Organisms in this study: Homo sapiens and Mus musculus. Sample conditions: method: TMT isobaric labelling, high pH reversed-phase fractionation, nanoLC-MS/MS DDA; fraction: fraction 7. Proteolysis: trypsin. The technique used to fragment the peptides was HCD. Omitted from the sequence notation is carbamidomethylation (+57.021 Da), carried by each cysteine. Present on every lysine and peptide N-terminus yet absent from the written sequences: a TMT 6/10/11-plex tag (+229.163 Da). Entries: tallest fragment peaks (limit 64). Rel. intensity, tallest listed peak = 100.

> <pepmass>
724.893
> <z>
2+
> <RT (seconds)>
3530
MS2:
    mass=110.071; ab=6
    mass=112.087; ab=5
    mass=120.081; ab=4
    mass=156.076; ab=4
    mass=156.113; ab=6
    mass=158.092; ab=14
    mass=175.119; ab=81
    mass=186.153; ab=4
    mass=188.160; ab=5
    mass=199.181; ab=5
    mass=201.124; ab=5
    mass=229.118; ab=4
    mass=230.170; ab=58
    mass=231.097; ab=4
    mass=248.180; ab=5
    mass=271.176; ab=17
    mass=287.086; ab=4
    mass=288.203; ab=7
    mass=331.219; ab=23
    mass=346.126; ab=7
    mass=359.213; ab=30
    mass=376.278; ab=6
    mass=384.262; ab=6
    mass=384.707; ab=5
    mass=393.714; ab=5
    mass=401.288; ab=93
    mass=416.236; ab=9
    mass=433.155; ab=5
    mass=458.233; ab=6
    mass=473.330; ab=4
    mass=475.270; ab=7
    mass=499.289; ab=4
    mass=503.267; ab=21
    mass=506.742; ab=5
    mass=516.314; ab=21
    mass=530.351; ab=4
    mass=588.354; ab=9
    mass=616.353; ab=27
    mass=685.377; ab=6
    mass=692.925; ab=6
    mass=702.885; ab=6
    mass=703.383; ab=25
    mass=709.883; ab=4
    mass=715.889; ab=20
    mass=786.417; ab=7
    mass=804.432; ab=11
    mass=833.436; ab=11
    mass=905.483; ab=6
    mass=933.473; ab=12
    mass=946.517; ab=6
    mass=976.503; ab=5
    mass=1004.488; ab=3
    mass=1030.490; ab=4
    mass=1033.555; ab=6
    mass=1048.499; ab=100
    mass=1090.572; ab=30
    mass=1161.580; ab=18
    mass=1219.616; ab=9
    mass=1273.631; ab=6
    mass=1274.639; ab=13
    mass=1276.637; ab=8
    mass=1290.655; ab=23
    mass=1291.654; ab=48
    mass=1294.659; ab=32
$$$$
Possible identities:
* EGSLSTEDLLR | firm
Modifications: only the fixed ones | Theoretical neutral mass: 1447.7721 Da | Explained intensity: 75% | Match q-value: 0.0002 | Protein: Germinal-center associated nuclear protein (Mcm3ap, Q9WUU9) | Location: 1834-1844 | Taxon: Mus musculus
Peak annotations: {"112.087": "imm R-NH3", "158.092": "y1-NH3", "175.119": "y1", "201.124": "internal SL", "229.118": "internal DL", "230.170": "whole tag", "231.097": "internal TE", "271.176": "y2-NH3", "288.203": "y2", "331.219": "a1", "346.126": "internal TED", "359.213": "b1", "384.262": "y3-NH3", "401.288": "y3", "416.236": "b2", "433.155": "internal STED", "475.270": "a3", "499.289": "y4-NH3", "503.267": "b3", "516.314": "y4", "588.354": "a4", "616.353": "b4", "685.377": "b5-H2O", "703.383": "b5", "715.889": "precursor-H2O^2+", "786.417": "b6-H2O", "804.432": "b6", "833.436": "y7", "905.483": "a7", "933.473": "b7", "946.517": "y8", "1030.490": "b8-H2O", "1033.555": "y9", "1048.499": "b8", "1090.572": "y10", "1161.580": "b9"}